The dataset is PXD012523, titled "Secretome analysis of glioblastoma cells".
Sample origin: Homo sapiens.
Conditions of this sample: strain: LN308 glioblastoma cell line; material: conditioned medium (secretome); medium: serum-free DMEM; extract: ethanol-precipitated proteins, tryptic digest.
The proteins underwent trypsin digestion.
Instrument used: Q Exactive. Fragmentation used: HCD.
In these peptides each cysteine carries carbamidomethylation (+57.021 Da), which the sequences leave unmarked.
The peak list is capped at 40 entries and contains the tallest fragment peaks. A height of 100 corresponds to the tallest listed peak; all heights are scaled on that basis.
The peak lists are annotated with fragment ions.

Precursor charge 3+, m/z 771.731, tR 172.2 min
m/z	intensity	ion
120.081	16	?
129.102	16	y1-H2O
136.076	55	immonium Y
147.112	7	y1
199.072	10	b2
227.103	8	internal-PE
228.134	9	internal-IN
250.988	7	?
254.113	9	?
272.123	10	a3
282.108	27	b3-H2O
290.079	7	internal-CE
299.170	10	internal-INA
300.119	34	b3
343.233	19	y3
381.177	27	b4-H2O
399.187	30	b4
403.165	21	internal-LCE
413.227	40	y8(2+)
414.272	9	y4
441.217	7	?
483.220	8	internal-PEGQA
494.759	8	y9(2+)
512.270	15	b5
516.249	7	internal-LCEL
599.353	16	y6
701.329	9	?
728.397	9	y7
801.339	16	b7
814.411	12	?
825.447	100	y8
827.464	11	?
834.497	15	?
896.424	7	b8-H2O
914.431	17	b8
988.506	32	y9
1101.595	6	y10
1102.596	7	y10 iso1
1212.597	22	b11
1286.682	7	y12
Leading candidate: [Delta:H(2)C(2)]-DGTVLCELINALYPEGQAPVK [fairly high, 85%] or something else [very low, 15%]
Modifications: an acetaldehyde adduct on the N-terminus; Share of listed intensity explained: 88%; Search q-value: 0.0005; Protein match: Transgelin-2 (TAGLN2, P37802); Observed mass: 2312.171 Da